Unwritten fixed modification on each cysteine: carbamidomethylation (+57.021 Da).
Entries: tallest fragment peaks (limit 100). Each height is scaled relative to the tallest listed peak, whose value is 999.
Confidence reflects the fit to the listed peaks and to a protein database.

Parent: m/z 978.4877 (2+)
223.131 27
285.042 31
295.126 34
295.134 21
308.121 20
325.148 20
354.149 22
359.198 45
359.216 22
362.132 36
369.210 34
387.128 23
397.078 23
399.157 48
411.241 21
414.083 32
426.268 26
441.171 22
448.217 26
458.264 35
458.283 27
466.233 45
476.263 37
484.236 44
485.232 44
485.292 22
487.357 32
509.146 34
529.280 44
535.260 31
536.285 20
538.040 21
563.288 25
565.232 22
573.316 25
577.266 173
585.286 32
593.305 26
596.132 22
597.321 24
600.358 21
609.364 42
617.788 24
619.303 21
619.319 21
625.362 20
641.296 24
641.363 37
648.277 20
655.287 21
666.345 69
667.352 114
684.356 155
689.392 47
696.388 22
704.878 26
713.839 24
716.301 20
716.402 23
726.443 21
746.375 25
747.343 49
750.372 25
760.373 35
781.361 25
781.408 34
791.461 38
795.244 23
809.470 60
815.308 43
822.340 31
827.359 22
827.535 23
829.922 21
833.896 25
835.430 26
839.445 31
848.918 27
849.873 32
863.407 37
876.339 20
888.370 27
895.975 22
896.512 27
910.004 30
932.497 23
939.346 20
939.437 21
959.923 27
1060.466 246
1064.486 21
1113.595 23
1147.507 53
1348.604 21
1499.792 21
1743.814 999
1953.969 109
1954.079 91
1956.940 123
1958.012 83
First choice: LVPGELSLSPAAEDSEWR
Estimated confidence: 0.90
Competing matches: n/a
Formula: C86H134N22O30 | Error: -1.4 ppm | Intensity explained: 38% | Cleavages seen: 6 of 17 | Taxon: Schizosaccharomyces pombe | Stretches of unproven order: L1-V2, P3-L6, P10-D14, S15-R18
Peak labels: 1743.814 y16 | 1060.466 y9 | 577.266 y4 | 809.470 b8 | 1147.507 y10 | 484.236 PGELS internal | 609.364 b6 | 791.461 b8-H2O | 863.407 y16-H2O²⁺ | 369.210 LSPA internal | 896.512 b9 | 597.321 PGELSL internal | 696.388 b7

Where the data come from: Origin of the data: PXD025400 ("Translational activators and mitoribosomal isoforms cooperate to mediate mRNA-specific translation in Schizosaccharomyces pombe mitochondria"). The sample was sourced from Schizosaccharomyces pombe 927. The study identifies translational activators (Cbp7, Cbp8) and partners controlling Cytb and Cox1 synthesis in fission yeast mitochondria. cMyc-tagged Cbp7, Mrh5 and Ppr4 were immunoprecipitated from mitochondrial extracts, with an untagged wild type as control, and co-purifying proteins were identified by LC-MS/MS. Anti-cMyc immunoprecipitation from mitochondria (Mg2+), short SDS-PAGE migration, Coomassie staining, in-gel trypsin digestion; nanoElute C18 Aurora column 100 min gradient, timsTOF Pro PASEF DDA, m/z 100-1700. Recorded for this sample: material: mitochondria; extract: anti-cMyc immunoprecipitate. Enzyme used for proteolysis: trypsin. Instrument = timsTOF Pro.